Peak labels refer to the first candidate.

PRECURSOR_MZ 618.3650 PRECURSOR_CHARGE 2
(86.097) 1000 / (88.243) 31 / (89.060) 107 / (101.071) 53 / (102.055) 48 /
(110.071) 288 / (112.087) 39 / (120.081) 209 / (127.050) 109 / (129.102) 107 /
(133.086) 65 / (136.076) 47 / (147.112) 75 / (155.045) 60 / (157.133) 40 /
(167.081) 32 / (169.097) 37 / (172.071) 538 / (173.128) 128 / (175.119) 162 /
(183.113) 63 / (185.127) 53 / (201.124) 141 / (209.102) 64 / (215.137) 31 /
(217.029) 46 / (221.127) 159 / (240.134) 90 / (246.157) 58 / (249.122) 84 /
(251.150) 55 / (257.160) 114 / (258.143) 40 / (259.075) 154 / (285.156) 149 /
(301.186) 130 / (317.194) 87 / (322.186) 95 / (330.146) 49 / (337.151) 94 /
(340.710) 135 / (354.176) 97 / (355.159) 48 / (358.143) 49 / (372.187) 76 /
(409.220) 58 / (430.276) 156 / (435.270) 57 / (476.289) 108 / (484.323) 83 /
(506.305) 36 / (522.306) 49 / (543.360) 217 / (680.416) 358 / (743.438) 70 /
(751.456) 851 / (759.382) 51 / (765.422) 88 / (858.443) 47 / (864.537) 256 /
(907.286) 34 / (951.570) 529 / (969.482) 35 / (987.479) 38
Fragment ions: 86.097: Imm-L/I, 110.071: Imm-H, 112.087: Imm-R-NH3, 155.045: b2-NH3, 157.133: internal-IA-CO, 172.071: b2, 173.128: internal-IS-CO, 175.119: y1, 183.113: internal-IS-H2O, 185.127: internal-IA, 201.124: internal-IS, 209.102: internal-AH, 246.157: y2, 251.150: internal-HL, 257.160: a3, 285.156: b3, 317.194: y3, 322.186: internal-IAH, 340.710: y6²⁺, 354.176: b4-H2O, 355.159: b4-NH3, 372.187: b4, 409.220: internal-SIAH, 430.276: y4, 435.270: internal-IAHL, 476.289: y9²⁺, 522.306: b11-H2O²⁺, 543.360: y5, 680.416: y6, 751.456: y7, 864.537: y8, 951.570: y9
Assignment: GNISIAHLLAAR (firm)
Chemical formula: C54H94N18O15; Precursor mass error: +0.7 ppm; Matched intensity: 72%; Cleavages seen: 10 of 11; From protein: Protein FAM98A (Fam98a, Q5FWT1); Location: 261-272; Taxon: Rattus norvegicus; Neutral mass: 1234.715 Da

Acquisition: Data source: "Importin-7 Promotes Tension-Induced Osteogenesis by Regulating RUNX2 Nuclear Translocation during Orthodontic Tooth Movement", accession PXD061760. Taxonomy: Rattus norvegicus. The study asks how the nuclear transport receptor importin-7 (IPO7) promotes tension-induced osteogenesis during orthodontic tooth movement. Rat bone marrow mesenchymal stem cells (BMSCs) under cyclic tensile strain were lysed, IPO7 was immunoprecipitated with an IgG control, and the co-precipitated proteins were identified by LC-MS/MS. Sample conditions: material: bone marrow mesenchymal stem cells (lysate); pull-down: anti-IPO7 antibody; extract: immunoprecipitate. The protease here was trypsin. Data were collected on Q Exactive. Fragment m/z values are singly charged equivalents where a charge could be assigned, and as recorded otherwise.